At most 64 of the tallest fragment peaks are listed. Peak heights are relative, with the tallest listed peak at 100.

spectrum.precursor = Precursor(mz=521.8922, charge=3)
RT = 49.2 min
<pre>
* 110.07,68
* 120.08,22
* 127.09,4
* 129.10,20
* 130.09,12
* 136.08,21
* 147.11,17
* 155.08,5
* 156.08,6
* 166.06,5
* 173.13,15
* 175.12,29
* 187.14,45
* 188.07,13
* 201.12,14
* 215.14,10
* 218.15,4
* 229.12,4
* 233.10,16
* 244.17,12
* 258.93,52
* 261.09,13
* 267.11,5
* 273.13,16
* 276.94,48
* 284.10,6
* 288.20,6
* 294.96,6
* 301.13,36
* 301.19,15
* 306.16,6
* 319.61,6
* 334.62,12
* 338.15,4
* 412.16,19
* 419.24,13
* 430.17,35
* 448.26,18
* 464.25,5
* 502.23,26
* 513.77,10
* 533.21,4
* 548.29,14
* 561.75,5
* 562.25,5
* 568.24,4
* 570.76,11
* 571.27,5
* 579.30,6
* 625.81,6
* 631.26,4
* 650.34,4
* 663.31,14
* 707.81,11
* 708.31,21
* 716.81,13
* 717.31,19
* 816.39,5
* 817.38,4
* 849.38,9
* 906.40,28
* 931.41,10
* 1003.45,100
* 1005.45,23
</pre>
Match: MEYHPGGEDELMR
Confidence: 0.99
Modifications: none; Monoisotopic mass: 1562.6494 Da; Precursor mass error: +3.5 ppm; Backbone bonds with an ion: 11 of 12; Protein: Cytochrome b5 reductase 4 (CYB5R4, Q7L1T6); Protein positions: 86-98; Protein's organism: Homo sapiens; Observed mass: 1562.655 Da; Stretches of unproven order: G7-E8
Annotation: 110.07 immonium H, 127.09 PG-CO internal, 136.08 immonium Y, 155.08 PG internal, 175.12 y1, 233.10 a2, 261.09 b2, 273.13 YH-CO internal, 301.13 YH internal, 306.16 y2, 412.16 EYH-H2O internal, 419.24 y3, 430.17 EYH internal, 502.23 y9^2, 548.29 y4, 561.75 y10-H2O^2, 562.25 y10-H2O^2 iso1, 570.76 y10^2, 663.31 y5, 707.81 y12-H2O^2, 716.81 y12^2, 717.31 y12^2 iso1, 849.38 y7, 906.40 y8, 1003.45 y9

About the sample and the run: In terms of species, the sample is from Homo sapiens. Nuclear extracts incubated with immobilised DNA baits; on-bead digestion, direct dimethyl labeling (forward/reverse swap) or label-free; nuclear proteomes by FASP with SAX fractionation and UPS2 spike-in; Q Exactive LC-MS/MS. Sample conditions: material: peripheral blood mononuclear cell nuclear extract; treatment: none (nuclear proteome); extract: nuclear extract, FASP digest; method: label-free, SAX fractionation; fraction: SAX pH 4. The peptide ions were fragmented by HCD.